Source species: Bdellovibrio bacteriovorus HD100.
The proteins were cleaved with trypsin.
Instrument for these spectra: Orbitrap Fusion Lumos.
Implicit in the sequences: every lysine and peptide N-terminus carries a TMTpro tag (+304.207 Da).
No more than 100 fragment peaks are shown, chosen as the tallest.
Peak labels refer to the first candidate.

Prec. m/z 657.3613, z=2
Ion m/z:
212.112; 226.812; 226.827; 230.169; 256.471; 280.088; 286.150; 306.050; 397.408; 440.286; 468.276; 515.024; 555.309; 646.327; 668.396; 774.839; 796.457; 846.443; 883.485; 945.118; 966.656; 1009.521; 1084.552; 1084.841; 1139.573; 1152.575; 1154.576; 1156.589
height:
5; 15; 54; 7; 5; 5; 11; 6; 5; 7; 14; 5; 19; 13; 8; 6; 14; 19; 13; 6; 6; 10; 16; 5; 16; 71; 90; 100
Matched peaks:
286.150 y2-NH3
440.286 a1
468.276 b1
555.309 b2
646.327 y5
668.396 b3
796.457 b4
846.443 y7
883.485 b5
Candidate peptides:
1. YSIQSQQR - 99%
Modifications: only the fixed ones
Calculated monoisotopic mass: 1312.7060 Da
Mass error: +1.6 ppm
Matched intensity: 21%
Organism: Bdellovibrio bacteriovorus
Neutral mass: 1312.708 Da